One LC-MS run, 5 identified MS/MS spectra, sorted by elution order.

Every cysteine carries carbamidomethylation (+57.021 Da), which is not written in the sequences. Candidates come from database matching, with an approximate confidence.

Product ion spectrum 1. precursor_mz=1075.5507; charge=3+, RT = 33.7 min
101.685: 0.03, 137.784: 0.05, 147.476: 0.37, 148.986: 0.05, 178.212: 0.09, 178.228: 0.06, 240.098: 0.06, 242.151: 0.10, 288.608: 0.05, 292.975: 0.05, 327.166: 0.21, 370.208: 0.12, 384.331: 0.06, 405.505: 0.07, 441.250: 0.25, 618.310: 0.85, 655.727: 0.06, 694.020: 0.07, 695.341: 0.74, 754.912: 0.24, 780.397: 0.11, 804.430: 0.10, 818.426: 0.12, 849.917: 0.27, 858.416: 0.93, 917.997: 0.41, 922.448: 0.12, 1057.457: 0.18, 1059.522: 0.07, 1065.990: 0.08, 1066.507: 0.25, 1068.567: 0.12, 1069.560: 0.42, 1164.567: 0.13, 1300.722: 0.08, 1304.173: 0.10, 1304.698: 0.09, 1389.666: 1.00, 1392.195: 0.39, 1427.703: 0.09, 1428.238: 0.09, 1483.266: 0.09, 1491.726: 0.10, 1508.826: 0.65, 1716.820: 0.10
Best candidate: LQQAPNQPKIYVQPQTPQSQMSLPASSEK selected as M+1 [90%]
Chemical formula: C140H227N39O46S
Residues the ladder does not order: L1-Q2, P5-Q7, P8-V12, P14-T16, P17-Q18, S19-M21, S22-L23, P24-K29
Interpreted peaks:
618.31  y6
818.43  y8
1164.57  y11
1389.67  y13
695.34  y13++
858.42  y16++
922.45  y17++
1392.20  y25++
1427.70  y26++
1491.73  y27++
242.15  b2
370.21  b3
441.25  b4
780.40  b7
1508.83  b13
754.91  b13++
918.00  b16++
1059.52  y10-H2O
849.92  y16-NH3++
1483.27  y27-NH3++
1069.56  precursor-NH3+++
327.17  internal-PQT

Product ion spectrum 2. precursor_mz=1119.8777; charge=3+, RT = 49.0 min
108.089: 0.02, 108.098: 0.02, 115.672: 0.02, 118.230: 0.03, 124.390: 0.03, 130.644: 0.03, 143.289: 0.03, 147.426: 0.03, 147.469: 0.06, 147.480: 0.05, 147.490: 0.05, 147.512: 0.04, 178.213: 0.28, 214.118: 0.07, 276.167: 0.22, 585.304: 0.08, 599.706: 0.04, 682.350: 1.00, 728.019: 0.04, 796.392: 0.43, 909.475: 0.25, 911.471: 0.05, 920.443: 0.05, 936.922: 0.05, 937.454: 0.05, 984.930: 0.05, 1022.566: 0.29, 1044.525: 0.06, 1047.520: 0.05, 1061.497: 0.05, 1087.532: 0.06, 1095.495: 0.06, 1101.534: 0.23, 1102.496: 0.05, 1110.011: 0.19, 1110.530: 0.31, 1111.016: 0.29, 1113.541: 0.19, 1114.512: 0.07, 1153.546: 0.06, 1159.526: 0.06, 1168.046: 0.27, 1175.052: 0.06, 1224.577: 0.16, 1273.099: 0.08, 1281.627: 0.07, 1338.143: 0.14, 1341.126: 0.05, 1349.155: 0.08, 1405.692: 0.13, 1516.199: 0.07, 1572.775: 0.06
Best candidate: VNLGYLQDEMNDHQNTLSYVLINPPPDTR selected as M+1 [90%]
Chemical formula: C146H226N40O49S
Residues the ladder does not order: V1-N2, L3-Y5, Q7-T16, L17-V20, P25-D27, T28-R29
Interpreted peaks:
276.17  y2
585.30  y5
682.35  y6
796.39  y7
909.48  y8
1022.57  y9
1349.16  y23++
1405.69  y24++
214.12  b2
936.92  b16++
1168.05  b20++
1224.58  b21++
1338.14  b23++
984.93  b17-NH3++
1110.01  b19-NH3++
1159.53  b20-NH3++
1113.54  precursor-H2O+++
1110.53  b19-NH3++ 13C
1111.02  b19-NH3++ 13C2

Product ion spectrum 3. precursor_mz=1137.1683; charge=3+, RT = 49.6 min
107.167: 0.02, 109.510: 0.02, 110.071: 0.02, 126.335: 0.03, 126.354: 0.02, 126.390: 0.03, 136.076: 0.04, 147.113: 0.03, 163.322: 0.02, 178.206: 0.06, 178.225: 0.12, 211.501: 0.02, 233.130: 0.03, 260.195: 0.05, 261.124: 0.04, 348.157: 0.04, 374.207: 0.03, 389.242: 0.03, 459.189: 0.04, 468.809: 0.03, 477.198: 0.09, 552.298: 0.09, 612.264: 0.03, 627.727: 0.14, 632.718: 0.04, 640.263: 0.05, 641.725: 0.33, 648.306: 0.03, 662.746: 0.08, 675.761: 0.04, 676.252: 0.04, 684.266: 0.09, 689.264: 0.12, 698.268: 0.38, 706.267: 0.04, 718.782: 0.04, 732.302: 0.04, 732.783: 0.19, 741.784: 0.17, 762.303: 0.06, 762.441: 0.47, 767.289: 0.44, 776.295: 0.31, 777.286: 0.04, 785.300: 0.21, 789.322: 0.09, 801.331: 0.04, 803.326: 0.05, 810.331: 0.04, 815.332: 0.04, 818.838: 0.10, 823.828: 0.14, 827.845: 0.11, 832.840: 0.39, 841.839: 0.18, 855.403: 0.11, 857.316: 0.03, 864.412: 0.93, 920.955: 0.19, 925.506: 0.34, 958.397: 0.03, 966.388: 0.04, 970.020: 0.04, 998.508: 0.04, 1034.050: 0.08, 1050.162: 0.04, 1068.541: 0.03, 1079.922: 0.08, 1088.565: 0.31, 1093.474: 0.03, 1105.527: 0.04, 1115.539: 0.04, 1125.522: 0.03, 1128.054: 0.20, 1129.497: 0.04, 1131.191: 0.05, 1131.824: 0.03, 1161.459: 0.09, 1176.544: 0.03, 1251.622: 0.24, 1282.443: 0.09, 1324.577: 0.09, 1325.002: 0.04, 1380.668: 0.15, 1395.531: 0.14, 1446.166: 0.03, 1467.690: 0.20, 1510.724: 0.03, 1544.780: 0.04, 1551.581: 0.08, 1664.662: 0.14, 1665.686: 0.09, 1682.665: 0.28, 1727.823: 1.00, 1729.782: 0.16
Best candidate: ASQHCGSEM[+15.9949]DYLSSLPYSEYYYPIYEIK [99%]
Chemical formula: C154H217N33O51S2
Precursor mass error: -0.3 ppm
Cleavage: one end was not made by the enzyme
Residues the ladder does not order: A1-E8, M9-Y11, P16-Y17, P23-I24
Interpreted peaks:
147.11  y1
260.20  y2
389.24  y3
552.30  y4
762.44  y6
925.51  y7
1088.57  y8
1251.62  y9
1380.67  y10
1467.69  y11
1727.82  y13
864.41  y13++
920.96  y14++
857.32  b8
1282.44  b11
641.73  b11++
1395.53  b12
698.27  b12++
741.78  b13++
785.30  b14++
1682.67  b15
841.84  b15++
1079.92  b19++
1161.46  b20++
855.40  y13-H2O++
632.72  b11-H2O++
689.26  b12-H2O++
732.78  b13-H2O++
1551.58  b14-H2O
776.30  b14-H2O++
1664.66  b15-H2O
832.84  b15-H2O++
233.13  internal-PY-CO
261.12  internal-PY
348.16  internal-PYS
374.21  internal-LPY
477.20  internal-PYSE
640.26  internal-PYSEY
803.33  internal-PYSEYY
110.07  immonium H
136.08  immonium Y
1665.69  b15-H2O 13C

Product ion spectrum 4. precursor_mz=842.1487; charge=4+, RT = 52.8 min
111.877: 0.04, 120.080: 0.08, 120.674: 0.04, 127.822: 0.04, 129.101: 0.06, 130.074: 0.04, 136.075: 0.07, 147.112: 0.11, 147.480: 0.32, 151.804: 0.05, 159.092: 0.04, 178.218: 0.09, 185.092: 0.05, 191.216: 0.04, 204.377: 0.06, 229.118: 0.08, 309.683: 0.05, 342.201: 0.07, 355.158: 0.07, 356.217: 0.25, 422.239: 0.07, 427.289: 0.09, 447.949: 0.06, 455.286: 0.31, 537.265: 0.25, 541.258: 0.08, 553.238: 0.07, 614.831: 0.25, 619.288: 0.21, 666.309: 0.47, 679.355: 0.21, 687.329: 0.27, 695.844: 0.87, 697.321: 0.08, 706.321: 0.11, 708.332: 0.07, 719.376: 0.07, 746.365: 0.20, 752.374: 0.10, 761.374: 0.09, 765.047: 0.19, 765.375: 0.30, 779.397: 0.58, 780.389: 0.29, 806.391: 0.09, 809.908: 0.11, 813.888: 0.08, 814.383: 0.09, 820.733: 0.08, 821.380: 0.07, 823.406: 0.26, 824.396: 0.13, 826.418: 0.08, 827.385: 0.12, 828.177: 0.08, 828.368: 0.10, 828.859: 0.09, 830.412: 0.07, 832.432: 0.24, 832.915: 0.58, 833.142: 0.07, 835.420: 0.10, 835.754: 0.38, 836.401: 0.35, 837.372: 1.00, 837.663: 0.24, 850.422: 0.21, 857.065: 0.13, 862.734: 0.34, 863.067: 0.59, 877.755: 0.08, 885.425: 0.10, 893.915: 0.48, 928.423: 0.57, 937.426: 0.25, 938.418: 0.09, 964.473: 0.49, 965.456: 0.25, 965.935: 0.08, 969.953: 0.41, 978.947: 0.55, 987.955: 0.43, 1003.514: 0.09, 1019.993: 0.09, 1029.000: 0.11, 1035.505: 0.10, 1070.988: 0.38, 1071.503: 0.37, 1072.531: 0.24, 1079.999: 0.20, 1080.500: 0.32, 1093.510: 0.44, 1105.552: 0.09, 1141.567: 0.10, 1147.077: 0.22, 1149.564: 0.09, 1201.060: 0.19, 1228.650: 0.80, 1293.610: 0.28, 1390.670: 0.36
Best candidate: ENQYFHVHGGIEFDISTPSIENALEDFQK selected as M+1 [90%]
Chemical formula: C151H218N38O50
Residues the ladder does not order: E1-E12, F13-D14, F27-Q28
Interpreted peaks:
147.11  y1
422.24  y3
537.27  y4
666.31  y5
779.40  y6
850.42  y7
964.47  y8
1093.51  y9
1293.61  y11
1390.67  y12
695.84  y12++
746.37  y13++
706.32  b12++
837.37  b14++
893.92  b15++
937.43  b16++
987.96  b17++
1080.00  b19++
1201.06  b21++
862.73  b23+++
129.10  y1-H2O
761.37  y6-H2O
832.43  y7-H2O
687.33  y12-NH3++
697.32  b12-H2O++
828.37  b14-H2O++
828.86  b14-NH3++
928.42  b16-H2O++
978.95  b17-H2O++
1070.99  b19-H2O++
185.09  internal-PS
229.12  internal-DI
541.26  internal-PSIEN
553.24  internal-NQYF
120.08  immonium F
136.08  immonium Y
780.39  y6 13C
863.07  b23+++ 13C
1071.50  b19-H2O++ 13C
1080.50  b19++ 13C

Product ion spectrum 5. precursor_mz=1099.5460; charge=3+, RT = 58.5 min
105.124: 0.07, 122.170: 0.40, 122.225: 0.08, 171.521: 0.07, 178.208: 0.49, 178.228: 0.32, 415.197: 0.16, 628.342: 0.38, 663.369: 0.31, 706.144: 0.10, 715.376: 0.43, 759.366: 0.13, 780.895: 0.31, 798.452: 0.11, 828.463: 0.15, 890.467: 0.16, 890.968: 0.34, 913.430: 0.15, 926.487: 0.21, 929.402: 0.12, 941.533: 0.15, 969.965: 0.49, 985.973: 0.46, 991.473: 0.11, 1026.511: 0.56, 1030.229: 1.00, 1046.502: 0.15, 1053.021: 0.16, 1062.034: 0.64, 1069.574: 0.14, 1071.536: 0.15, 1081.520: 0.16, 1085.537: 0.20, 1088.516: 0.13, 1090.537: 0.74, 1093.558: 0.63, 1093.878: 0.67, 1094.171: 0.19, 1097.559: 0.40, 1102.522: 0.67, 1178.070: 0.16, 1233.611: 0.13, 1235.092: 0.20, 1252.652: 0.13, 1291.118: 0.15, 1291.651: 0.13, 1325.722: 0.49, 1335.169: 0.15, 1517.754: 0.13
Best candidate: SSYDAQTHLVPM[+15.9949]VAPDELPTWILSPQDLR selected as M+1 [85%]
Chemical formula: C147H227N37O47S
Residues the ladder does not order: S1-V10, P11-A14, P15-E17, P19-W21, P25-R29
Interpreted peaks:
628.34  y5
715.38  y6
828.46  y7
941.53  y8
1325.72  y11
663.37  y11++
890.47  y15++
1097.56  y19++
1102.52  b10
929.40  b17++
985.97  b18++
1178.07  b21++
1291.12  b23++
1093.56  precursor-NH3+++
415.20  internal-PM[+15.9949]VA
890.97  y15++ 13C
1093.88  precursor-NH3+++ 13C

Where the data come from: Sample details: run type: standard; material: synthetic tryptic peptide pool. The mass spectrometer used was Orbitrap Fusion ETD, with HCD as the fragmentation method. These are synthetic peptides, not a digest.